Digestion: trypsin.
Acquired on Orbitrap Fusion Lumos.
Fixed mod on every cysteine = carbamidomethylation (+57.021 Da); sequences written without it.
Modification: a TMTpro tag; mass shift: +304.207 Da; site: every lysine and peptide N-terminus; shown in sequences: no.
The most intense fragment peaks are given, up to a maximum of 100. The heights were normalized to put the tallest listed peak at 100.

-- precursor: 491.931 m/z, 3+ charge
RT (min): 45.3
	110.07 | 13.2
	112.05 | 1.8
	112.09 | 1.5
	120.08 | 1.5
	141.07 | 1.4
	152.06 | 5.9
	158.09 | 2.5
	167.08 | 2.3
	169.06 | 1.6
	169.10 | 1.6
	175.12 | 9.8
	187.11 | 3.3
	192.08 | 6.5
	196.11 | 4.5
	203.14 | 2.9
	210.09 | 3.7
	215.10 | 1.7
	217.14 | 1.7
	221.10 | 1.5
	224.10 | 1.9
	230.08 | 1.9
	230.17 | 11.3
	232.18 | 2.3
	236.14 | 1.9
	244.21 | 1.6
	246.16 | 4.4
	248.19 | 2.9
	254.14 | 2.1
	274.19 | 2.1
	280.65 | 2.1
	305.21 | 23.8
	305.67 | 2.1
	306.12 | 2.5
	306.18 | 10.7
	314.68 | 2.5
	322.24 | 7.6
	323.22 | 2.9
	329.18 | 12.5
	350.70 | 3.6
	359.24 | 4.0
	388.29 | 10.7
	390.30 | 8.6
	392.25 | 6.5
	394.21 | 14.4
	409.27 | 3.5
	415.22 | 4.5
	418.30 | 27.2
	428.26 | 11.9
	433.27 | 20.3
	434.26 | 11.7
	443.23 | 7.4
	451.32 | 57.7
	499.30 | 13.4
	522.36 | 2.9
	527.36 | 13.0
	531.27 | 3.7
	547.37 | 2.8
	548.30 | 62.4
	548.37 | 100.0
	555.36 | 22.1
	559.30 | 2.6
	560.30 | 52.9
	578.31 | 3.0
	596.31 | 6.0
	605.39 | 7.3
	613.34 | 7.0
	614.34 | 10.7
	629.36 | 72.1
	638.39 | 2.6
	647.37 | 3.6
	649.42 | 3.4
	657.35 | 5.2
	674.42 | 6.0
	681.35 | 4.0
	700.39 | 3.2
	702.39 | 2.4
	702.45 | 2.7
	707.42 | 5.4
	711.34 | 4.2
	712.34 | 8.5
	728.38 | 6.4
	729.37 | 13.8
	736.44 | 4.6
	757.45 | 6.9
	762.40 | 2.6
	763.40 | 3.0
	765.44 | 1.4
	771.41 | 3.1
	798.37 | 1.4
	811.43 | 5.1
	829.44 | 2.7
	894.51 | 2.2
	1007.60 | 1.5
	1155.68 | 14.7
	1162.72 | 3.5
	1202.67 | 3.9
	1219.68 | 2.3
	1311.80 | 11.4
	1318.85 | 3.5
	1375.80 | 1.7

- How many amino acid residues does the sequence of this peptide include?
  It contains 7 residues.

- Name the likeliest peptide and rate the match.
  * IHM[Oxidation]S[Phospho]GPK | secure

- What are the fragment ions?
  110.07 immonium H
305.21 cleaved tag
390.30 a_1
418.30 b_1
451.32 y_1
527.36 a_2
548.37 y_2
555.36 b_2
605.39 y_3
638.39 b_3-CH4SO
674.42 y_4-H3PO4
702.39 b_3
771.41 b_4-H3PO4